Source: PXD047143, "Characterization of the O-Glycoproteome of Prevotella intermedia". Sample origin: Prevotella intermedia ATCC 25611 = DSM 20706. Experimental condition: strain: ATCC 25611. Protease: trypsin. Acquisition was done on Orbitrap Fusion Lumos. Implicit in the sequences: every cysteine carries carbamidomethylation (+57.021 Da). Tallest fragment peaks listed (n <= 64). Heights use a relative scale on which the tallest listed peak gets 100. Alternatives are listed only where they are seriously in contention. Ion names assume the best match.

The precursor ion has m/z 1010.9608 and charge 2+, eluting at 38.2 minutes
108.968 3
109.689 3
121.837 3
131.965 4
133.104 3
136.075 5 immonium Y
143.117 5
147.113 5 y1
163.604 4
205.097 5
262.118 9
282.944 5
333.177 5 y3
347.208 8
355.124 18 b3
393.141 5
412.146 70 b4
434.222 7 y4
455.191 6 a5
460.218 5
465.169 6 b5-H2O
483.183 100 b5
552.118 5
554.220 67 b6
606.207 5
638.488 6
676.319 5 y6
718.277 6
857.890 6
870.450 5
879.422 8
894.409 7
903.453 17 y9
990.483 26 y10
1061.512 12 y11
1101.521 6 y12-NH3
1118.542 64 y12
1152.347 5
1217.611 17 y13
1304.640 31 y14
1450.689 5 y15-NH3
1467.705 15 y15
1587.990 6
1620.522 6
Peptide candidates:
- (pyro)-EDQGAAYSVGASGGLNQTADK (75%)
- something unlisted (25%)
Observed mass: 2019.907 Da